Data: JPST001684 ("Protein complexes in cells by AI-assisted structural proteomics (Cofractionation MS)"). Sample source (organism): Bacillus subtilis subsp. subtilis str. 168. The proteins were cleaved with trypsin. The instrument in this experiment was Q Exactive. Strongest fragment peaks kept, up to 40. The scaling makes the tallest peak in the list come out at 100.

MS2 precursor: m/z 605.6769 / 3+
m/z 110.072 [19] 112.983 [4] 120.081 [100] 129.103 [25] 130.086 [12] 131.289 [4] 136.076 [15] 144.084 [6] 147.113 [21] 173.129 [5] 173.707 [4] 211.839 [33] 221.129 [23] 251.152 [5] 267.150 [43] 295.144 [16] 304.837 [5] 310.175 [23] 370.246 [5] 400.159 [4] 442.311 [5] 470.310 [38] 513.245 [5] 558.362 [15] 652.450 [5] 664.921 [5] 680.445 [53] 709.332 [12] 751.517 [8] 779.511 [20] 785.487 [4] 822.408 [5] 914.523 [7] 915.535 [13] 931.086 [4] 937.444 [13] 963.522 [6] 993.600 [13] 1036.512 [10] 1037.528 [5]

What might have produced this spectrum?
RISIPLVVDIHFDYK - secure

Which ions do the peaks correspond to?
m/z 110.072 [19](imm H) 112.983 [4](n/a) 120.081 [100](imm F) 129.103 [25](y1-H2O) 130.086 [12](y1-NH3) 131.289 [4](n/a) 136.076 [15](imm Y) 144.084 [6](n/a) 147.113 [21](y1) 173.129 [5](n/a) 173.707 [4](n/a) 211.839 [33](n/a) 221.129 [23](n/a) 251.152 [5](int(IH)) 267.150 [43](n/a) 295.144 [16](n/a) 304.837 [5](n/a) 310.175 [23](y2) 370.246 [5](n/a) 400.159 [4](int(HFD)) 442.311 [5](a4) 470.310 [38](b4) 513.245 [5](int(DIHF)) 558.362 [15](n/a) 652.450 [5](a6) 664.921 [5](n/a) 680.445 [53](b6) 709.332 [12](y5) 751.517 [8](a7) 779.511 [20](b7) 785.487 [4](n/a) 822.408 [5](y6) 914.523 [7](n/a) 915.535 [13](n/a) 931.086 [4](n/a) 937.444 [13](y7) 963.522 [6](n/a) 993.600 [13](b9) 1036.512 [10](y8) 1037.528 [5](n/a)

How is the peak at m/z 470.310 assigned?
Ion b4 is the peak at m/z 470.310: the first 4 residues (RISI), charge 1+.

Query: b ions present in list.
b4, b6, b7 and b9.